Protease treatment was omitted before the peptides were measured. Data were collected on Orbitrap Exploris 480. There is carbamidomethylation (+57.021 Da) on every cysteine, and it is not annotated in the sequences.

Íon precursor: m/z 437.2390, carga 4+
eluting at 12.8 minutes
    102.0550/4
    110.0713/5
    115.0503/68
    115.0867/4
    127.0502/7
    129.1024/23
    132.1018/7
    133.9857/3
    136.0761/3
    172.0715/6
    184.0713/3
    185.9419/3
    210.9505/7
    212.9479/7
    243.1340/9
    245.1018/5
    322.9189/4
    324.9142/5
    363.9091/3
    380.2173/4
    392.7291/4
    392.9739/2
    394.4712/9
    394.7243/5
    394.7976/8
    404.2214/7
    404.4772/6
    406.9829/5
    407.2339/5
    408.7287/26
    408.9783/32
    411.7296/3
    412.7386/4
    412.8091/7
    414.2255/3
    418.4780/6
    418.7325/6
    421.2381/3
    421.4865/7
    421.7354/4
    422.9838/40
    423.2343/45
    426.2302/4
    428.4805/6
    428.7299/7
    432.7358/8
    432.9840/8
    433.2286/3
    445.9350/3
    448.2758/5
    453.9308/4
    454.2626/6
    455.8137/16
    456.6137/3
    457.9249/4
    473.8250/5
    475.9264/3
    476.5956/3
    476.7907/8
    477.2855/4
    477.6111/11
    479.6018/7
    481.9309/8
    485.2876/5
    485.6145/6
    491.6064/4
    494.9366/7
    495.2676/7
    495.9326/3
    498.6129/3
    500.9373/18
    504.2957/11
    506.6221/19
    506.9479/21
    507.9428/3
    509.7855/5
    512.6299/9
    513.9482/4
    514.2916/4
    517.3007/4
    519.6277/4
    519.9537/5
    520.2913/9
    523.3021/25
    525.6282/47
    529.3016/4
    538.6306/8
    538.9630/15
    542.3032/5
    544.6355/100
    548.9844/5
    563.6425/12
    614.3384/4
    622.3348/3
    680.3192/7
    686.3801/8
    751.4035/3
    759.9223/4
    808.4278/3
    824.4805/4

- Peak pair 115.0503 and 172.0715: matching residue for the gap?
  Difference 57.0212, in line with glycine (G) (residue mass 57.0215).

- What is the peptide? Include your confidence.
  GGGGSAGRKPLKSGM[+15.9949]KEL 99%

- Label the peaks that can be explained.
  102.0550 → imm(E)
115.0503 → b2+
132.1018 → y1+
172.0715 → b3+
243.1340 → y2-H2O+
394.4712 → y15++++
394.7243 → y15++++ isotope
404.2214 → b14+++
408.7287 → y16++++
408.9783 → y16++++ isotope
421.2381 → p-CH4SO++++
421.4865 → p-CH4SO++++ isotope
421.7354 → p-CH4SO++++ 2nd isotope
422.9838 → y17++++
423.2343 → y17++++ isotope
432.7358 → p-H2O++++
432.9840 → p-NH3++++
453.9308 → y12+++
454.2626 → y12+++ isotope
477.6111 → y13+++
495.9326 → b16+++
506.6221 → y14+++
509.7855 → y9++
525.6282 → y15+++
529.3016 → y5-CH4SO+
544.6355 → y16+++
563.6425 → y17+++
808.4278 → y7+